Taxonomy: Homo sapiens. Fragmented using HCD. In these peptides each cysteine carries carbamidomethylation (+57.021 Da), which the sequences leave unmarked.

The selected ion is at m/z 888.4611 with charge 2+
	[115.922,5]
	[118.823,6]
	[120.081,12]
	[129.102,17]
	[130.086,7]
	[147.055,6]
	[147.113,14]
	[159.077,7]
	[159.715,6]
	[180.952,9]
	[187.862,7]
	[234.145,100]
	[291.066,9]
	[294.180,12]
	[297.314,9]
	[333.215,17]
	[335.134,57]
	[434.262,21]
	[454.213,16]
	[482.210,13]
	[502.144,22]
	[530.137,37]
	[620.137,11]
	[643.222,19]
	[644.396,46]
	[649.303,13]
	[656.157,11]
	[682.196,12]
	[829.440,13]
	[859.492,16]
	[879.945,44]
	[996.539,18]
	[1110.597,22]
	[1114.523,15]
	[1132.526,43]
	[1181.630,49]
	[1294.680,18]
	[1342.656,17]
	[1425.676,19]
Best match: YGNFLANHTNPLTVSK, high
Modifications: none
Formula: C80H122N22O24
Calculated mass: 1774.9002 Da
Error: +4.2 ppm
Intensity explained: 72%
Cleavages seen: 11 of 15
Protein: V-type proton ATPase subunit d 2 (ATP6V0D2, Q8N8Y2)
Protein positions: 54-69
Protein's organism: Homo sapiens
Observed mass: 1774.908 Da
Fragment ions: 147.113 [y1 +K]; 234.145 [y2 +S]; 333.215 [y3 +V]; 434.262 [y4 +T]; 644.396 [y6 +PL]; 859.492 [y8 +TN]; 996.539 [y9 +H]; 1110.597 [y10 +N]; 1181.630 [y11 +A]; 335.134 [b3 +YGN]; 482.210 [b4 +F]; 1132.526 [b10]; 1342.656 [b12 +PL]; 129.102 [y1-H2O]; 130.086 [y1-NH3]; 649.303 [b6-NH3]; 1114.523 [b10-H2O]; 1425.676 [b13-H2O]; 454.213 [a4]; 879.945 [precursor-NH3^2+]; 120.081 [F immonium]